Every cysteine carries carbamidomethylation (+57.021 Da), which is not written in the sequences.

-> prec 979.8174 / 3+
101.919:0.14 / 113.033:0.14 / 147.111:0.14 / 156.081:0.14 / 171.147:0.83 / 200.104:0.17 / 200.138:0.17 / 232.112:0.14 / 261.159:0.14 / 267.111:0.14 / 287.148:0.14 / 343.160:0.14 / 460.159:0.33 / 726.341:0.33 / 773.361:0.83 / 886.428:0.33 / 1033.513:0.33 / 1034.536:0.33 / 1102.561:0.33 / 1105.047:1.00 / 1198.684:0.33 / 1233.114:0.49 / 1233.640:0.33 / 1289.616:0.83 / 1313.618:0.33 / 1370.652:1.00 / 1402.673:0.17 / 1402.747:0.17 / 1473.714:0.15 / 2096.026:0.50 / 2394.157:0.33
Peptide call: VVNCANAIFIMTSNLGAQFINNSSHSK
Certainty: 90%
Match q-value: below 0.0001
Residues the ladder does not order: V1-C4, N6-A7, F9-I10, M11-N14, G16-Q18, N21-S26
Peak identities: 147.111 = y1 +K | 773.361 = y7 | 886.428 = y8 +I | 1033.513 = y9 +F | 1289.616 = y12 +GAQ | 1402.673 = y13 +L | 2096.026 = y19 | 1105.047 = y20^2 +I | 2394.157 = y22 +NA | 1233.114 = y23^2 +A | 1102.561 = b10 | 171.147 = a2 | 261.159 = internal-IF | 460.159 = internal-NCAN

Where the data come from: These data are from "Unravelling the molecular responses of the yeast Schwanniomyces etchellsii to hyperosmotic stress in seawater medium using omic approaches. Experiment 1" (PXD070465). Experimental condition: organism: Schwanniomyces etchellsii; strain: CECT 11406; material: yeast cells. Proteins were cut into peptides with trypsin. Acquisition instrument: TripleTOF 6600+.